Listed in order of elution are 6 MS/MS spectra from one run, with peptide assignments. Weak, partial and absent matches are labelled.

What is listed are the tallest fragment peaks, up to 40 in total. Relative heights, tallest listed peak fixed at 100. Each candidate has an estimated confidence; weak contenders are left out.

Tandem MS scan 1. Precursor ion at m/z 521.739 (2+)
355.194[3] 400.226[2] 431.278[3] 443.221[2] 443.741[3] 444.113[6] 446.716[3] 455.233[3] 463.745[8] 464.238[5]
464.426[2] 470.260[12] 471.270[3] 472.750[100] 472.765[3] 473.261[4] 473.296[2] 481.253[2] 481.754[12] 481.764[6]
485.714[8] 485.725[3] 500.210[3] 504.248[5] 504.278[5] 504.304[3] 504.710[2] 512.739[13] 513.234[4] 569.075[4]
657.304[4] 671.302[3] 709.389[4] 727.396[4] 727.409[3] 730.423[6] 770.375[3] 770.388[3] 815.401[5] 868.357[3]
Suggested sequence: RTNS(+79.97)ESLR 0.65; alternatively RT(+79.97)NSESLR 0.20
From protein: Zinc finger protein 507 (ZNF507, Q8TCN5)
Organism: Homo sapiens
Measured neutral mass: 1041.463 Da
Peak assignments, taking the likeliest candidate: p-H3PO4²⁺ = 472.750, p-H2O²⁺ = 512.739, y4 = 504.278, p-NH3²⁺ = 513.234, b6-H3PO4 = 657.304, b7 = 868.357, b7-H3PO4 = 770.375

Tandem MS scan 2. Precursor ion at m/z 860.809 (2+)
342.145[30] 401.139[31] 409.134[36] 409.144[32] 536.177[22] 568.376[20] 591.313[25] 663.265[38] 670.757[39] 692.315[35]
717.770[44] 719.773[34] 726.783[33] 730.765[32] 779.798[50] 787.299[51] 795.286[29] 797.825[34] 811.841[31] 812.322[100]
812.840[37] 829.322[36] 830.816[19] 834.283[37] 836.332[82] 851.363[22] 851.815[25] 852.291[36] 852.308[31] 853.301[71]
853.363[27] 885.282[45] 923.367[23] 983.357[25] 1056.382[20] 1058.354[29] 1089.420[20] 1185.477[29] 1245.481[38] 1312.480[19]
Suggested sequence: GSSHS(+79.97)PDHPGC(+57.02)LM(+15.99)EN 0.50; alternatively GSS(+79.97)HSPDHPGC(+57.02)LM(+15.99)EN 0.05
Measured neutral mass: 1719.603 Da
Peak assignments, taking the likeliest candidate: y7 = 836.332, b8-H3PO4 = 787.299, b8 = 885.282, y3 = 409.134, p-NH3²⁺ = 852.291, y10 = 1185.477, p-H2O²⁺ = 851.815, b12 = 1312.480

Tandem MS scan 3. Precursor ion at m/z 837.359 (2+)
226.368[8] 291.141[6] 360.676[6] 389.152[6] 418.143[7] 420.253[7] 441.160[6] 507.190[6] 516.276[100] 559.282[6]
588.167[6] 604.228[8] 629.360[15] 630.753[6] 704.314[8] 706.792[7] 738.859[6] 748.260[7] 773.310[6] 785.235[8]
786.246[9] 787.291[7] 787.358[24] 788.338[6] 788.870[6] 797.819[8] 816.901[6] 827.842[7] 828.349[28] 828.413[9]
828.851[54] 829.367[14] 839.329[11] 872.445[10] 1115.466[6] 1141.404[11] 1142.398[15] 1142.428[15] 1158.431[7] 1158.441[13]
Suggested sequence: QAEETY(+79.97)ENIPGQSK 0.90
Chemical formula: C67H105N18O30P
From protein: Importin-5 (IPO5, O00410)
Organism: Homo sapiens
Measured neutral mass: 1672.703 Da
Peak assignments: y5 = 516.276, p-H2O²⁺ iso1 = 828.851, p-H2O²⁺ = 828.349, y6 = 629.360, b9-NH3 = 1141.404, y8 = 872.445, b6-NH3 = 785.235, b9 = 1158.431, b4-NH3 = 441.160, y9 = 1115.466, internal TY(+79.97)EN = 588.167

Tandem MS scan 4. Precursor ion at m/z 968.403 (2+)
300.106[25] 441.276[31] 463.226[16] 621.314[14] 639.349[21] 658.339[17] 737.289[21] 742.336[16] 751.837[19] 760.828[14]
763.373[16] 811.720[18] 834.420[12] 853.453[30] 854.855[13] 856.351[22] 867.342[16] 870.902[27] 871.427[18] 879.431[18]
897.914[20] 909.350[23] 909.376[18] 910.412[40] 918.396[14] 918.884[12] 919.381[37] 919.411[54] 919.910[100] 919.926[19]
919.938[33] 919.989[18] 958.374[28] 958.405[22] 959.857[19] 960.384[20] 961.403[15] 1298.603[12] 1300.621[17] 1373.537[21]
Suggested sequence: NIGRDT(+79.97)PTS(+79.97)AGPNSFNK 0.70; alternatively NIGRDT(+79.97)PT(+79.97)SAGPNSFNK 0.15
From protein: PEST proteolytic signal-containing nuclear protein (PCNP, Q8WW12)
Organism: Homo sapiens
Measured neutral mass: 1934.791 Da
Peak assignments, taking the likeliest candidate: p-H3PO4²⁺ iso1 = 919.910, p-H3PO4²⁺ = 919.411, b6 = 737.289, y7 = 763.373, y15²⁺ = 854.855, y8 = 834.420

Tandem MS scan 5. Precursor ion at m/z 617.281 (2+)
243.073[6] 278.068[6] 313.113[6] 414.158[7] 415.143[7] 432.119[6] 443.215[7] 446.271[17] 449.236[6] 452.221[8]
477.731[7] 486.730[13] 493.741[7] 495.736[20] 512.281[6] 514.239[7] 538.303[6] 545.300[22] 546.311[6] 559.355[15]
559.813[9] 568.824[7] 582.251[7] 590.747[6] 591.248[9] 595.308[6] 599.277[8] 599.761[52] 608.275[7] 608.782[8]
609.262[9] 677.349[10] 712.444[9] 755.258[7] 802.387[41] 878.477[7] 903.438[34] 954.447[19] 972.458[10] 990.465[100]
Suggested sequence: DQSTY(+79.97)ISAIR 0.99
Chemical formula: C49H81N14O21P
From protein: Nuclear RNA export factor 1 (NXF1, Q9UBU9)
Organism: Homo sapiens
Measured neutral mass: 1232.547 Da
Peak assignments: y8 = 990.465, y6 = 802.387, y7 = 903.438, y8²⁺ = 495.736, y4 = 446.271, y5 = 559.355, y8-H2O²⁺ = 486.730, y8-H2O = 972.458, y7²⁺ = 452.221, p-H2O²⁺ iso1 = 608.782, b4-H2O = 414.158, p-H2O²⁺ = 608.275, y7-H2O²⁺ = 443.215, b4-NH3 = 415.143, internal STY(+79.97) = 432.119, b3-H2O = 313.113

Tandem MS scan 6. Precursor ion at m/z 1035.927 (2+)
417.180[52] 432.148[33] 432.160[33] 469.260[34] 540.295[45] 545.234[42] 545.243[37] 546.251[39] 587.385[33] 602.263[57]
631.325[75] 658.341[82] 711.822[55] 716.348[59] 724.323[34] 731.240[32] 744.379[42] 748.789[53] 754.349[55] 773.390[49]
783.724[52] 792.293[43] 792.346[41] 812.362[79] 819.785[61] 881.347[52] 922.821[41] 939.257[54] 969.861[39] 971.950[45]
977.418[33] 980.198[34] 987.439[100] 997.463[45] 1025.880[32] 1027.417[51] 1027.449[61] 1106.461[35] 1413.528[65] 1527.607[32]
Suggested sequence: GADGMILGGPQS(+79.97)DSDTDAQR 0.80; alternatively GADGMILGGPQSDS(+79.97)DTDAQR 0.05
From protein: ATPase family gene 2 protein homolog A (AFG2A, Q8NB90)
Organism: Homo sapiens
Measured neutral mass: 2069.839 Da
Peak assignments, taking the likeliest candidate: y13 = 1413.528, b9-H2O = 754.349, p-NH3²⁺ = 1027.417, b11 = 997.463, y7 = 792.346, b6 = 545.243, b5 = 432.160

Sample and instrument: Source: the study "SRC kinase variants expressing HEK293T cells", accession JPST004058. The sample material stems from Homo sapiens. The proteins had been digested by trypsin.